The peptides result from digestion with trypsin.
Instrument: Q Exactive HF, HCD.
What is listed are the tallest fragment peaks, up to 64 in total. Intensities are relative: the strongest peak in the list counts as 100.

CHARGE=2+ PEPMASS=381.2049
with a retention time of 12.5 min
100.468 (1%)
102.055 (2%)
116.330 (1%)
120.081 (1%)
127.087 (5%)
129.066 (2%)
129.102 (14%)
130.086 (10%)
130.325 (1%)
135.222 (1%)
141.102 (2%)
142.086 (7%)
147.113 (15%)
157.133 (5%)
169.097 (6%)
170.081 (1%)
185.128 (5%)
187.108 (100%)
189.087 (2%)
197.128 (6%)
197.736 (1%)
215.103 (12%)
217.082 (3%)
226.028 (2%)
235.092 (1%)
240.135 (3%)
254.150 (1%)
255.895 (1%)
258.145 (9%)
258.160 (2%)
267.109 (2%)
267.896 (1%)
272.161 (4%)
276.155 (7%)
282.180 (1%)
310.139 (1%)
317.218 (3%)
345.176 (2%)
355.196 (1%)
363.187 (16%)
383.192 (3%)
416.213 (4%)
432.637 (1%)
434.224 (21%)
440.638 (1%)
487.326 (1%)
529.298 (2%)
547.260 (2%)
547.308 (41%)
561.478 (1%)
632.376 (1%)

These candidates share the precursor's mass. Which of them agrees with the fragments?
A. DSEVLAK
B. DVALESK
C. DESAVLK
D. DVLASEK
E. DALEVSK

Answer: D

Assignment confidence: 99%
Explained peaks:
- 102.055: E immonium
- 129.102: y1-H2O
- 130.086: y1-NH3
- 147.113: y1
- 157.133: LA-CO internal
- 185.128: LA internal
- 187.108: a2
- 189.087: SE-CO internal
- 215.103: b2
- 217.082: SE internal
- 254.150: LAS-H2O internal
- 258.145: y2-H2O
- 272.161: LAS internal
- 276.155: y2
- 345.176: y3-H2O
- 363.187: y3
- 416.213: y4-H2O
- 434.224: y4
- 529.298: y5-H2O
- 547.308: y5